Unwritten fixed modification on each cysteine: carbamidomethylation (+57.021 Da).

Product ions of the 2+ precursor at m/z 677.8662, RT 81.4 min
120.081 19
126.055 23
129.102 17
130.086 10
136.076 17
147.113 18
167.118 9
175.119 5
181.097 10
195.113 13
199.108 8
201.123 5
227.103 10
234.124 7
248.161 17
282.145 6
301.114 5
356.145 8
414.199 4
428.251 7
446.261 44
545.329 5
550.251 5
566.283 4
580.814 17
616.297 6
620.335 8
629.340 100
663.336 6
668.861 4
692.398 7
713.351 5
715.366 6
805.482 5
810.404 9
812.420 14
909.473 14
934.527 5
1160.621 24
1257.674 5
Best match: PPPQ(deam)EIFVPTTK (prob. 99%)
Molecular formula: C64H99N13O19
Precursor mass error: -0.1 ppm
From protein: Small proline-rich protein 3 (SPRR3, Q9UBC9)
Position in protein: 27-38
Organism: Homo sapiens
Interpreted peaks:
120.081 19 imm. F
126.055 23 ?
129.102 17 y(1)-H2O+
130.086 10 y(1)-NH3+
136.076 17 ?
147.113 18 y(1)+
167.118 9 a(2)+
175.119 5 ?
181.097 10 internal PT-H2O
195.113 13 b(2)+
199.108 8 internal PT
201.123 5 ?
227.103 10 internal PQ(deam)
234.124 7 ?
248.161 17 y(2)+
282.145 6 ?
301.114 5 ?
356.145 8 internal PQ(deam)E
414.199 4 ?
428.251 7 y(4)-H2O+
446.261 44 y(4)+
545.329 5 y(5)+
550.251 5 b(5)+
566.283 4 internal PPQ(deam)EI
580.814 17 y(10)++
616.297 6 internal PQ(deam)EIF
620.335 8 y(11)-H2O++
629.340 100 y(11)++
663.336 6 b(6)+
668.861 4 precursor-H2O++
692.398 7 y(6)+
713.351 5 internal PPQ(deam)EIF
715.366 6 internal PQ(deam)EIFV
805.482 5 y(7)+
810.404 9 b(7)+
812.420 14 ?
909.473 14 b(8)+
934.527 5 y(8)+
1160.621 24 y(10)+
1257.674 5 y(11)+

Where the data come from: Sample source (organism): Homo sapiens. Fragment ions were generated by HCD.